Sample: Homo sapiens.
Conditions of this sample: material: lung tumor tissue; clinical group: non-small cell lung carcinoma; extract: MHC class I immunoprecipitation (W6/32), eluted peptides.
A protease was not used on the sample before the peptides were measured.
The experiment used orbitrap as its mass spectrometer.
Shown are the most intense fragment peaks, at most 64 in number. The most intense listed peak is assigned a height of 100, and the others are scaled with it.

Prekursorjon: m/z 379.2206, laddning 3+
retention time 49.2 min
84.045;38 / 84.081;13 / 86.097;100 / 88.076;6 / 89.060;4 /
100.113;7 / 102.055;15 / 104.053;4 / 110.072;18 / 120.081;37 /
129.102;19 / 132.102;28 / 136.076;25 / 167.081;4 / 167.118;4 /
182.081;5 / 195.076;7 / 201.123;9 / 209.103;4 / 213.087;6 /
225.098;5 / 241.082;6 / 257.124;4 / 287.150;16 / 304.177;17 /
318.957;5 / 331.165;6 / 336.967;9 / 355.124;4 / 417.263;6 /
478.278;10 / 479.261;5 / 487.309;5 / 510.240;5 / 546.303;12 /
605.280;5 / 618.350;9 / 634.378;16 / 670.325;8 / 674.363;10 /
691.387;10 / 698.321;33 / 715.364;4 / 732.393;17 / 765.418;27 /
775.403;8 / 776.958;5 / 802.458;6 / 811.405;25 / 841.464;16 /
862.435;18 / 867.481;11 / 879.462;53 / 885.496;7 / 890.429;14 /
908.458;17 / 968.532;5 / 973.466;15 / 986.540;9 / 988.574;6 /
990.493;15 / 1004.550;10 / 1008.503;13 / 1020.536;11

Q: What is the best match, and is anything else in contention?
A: FRIEQKTTL (secure)

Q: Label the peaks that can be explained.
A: imm E-H2O (84.045), imm K-NH3 (84.081), imm L/I (86.097), imm E (102.055), imm F (120.081), y1+ (132.102), b2-NH3+ (287.150), b2+ (304.177), b3+ (417.263), b4+ (546.303), b5+ (674.363), b6+ (802.458), b7-H2O+ (885.496), b8-H2O+ (986.540), y8+ (988.574), b8+ (1004.550)

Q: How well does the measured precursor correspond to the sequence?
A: Compared with the calculated m/z (379.2205), the error amounts to +0.2 ppm.

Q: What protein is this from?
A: DNA polymerase kappa (POLK, Q9UBT6), residues 299 to 307.